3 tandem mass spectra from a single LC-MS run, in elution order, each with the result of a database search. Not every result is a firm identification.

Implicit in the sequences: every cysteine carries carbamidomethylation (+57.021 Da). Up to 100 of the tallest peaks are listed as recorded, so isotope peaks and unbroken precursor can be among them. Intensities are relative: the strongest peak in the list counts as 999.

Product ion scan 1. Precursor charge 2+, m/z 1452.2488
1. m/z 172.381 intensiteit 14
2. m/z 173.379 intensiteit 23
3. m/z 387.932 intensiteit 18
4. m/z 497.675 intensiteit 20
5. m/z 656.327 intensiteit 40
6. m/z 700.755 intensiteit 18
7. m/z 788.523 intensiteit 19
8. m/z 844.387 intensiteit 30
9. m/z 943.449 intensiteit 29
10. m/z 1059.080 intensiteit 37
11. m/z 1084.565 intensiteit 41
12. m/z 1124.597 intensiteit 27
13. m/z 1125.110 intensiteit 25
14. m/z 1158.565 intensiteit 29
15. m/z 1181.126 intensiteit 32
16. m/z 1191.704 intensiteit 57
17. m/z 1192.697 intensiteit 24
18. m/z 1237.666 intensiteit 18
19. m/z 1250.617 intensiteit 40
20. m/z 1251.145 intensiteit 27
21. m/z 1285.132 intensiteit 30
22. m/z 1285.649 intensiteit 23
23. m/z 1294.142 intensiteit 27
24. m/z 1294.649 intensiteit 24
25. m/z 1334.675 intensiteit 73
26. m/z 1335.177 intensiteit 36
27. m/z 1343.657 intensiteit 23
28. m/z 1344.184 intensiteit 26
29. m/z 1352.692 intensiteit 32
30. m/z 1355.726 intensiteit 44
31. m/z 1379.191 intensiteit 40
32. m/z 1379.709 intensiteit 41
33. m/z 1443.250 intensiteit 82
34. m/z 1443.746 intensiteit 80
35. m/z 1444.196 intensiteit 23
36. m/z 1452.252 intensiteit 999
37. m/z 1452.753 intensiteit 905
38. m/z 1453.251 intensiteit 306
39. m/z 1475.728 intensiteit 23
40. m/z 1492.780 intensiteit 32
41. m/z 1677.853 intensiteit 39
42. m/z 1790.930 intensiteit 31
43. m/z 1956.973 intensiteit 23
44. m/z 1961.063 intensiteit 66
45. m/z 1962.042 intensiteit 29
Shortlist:
* AEAAAEIMGVGLLGQHGTIHETEIASVAK: 0.99
Mods: none; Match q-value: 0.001; Species: Ferrimicrobium acidiphilum
What each peak is: 1084.565 y(10), 1355.726 y(13), 1492.780 y(14), 1677.853 y(16), 1790.930 y(17), 1961.063 y(19), 1059.080 y(21)^2+, 1124.597 y(22)^2+, 1181.126 y(23)^2+, 656.327 b(7), 844.387 b(9), 943.449 b(10), 1956.973 b(20), 1158.565 b(23)^2+, 1250.617 b(25)^2+, 1294.142 b(26)^2+, 1343.657 b(27)^2+, 1379.191 b(28)^2+, 1475.728 y(14)-NH3, 1285.132 b(26)-H2O^2+, 1334.675 b(27)-H2O^2+, 1443.250 precursor-H2O^2+, 1452.252 precursor^2+, 1294.649 b(26)^2+ M+1, 1335.177 b(27)-H2O^2+ M+1, 1443.746 precursor-H2O^2+ M+1, 1452.753 precursor^2+ M+1, 1453.251 precursor^2+ M+2

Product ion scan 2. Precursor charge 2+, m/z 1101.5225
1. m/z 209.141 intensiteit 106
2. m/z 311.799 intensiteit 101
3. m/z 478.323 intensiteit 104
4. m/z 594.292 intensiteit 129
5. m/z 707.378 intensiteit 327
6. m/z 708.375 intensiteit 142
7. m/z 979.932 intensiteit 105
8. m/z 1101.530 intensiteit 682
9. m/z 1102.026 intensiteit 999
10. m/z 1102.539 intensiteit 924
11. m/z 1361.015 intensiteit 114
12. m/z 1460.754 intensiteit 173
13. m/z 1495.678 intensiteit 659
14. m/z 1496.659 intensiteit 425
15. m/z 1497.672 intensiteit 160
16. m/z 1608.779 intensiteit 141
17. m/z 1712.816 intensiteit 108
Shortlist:
* HVEVEIPEDDMVSAEAYLR: 0.60
What each peak is: 1495.678 y(13), 1608.779 y(14), 594.292 b(5), 707.378 b(6), 209.141 a(2), 1101.530 precursor^2+, 708.375 b(6) M+1, 1102.026 precursor^2+ M+1

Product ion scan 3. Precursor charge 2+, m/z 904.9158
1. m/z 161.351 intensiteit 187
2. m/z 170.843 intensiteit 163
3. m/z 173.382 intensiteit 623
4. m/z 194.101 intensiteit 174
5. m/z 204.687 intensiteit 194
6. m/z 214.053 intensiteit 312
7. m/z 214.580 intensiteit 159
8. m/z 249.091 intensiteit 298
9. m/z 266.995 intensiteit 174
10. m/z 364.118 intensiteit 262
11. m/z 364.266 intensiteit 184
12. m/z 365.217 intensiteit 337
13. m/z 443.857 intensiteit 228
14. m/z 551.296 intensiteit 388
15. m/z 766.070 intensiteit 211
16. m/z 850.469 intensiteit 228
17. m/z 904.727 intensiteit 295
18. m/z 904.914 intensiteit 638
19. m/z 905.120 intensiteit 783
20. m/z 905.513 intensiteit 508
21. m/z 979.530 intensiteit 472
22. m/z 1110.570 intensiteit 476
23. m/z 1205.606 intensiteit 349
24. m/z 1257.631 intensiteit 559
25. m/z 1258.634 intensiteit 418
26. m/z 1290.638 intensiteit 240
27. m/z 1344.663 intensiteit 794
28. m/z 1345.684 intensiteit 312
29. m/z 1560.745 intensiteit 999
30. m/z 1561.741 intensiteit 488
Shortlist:
* TM[Oxidation]DTSFMESVIWAFK: 0.99
Mods: oxidation on M2; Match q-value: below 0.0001; Species: Ferrimicrobium acidiphilum
What each peak is: 365.217 y(3), 551.296 y(4), 850.469 y(7), 979.530 y(8), 1110.570 y(9), 1257.631 y(10), 1344.663 y(11), 1560.745 y(13), 249.091 b(2), 364.118 b(3), 904.914 precursor^2+, 1258.634 y(10) M+1, 1561.741 y(13) M+1

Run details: This one is from Ferrimicrobium acidiphilum DSM 19497. Sample conditions: strain: DSM 19497; material: cells. Protein digestion was performed with trypsin. Note that the data were acquired on Orbitrap Fusion with HCD fragmentation.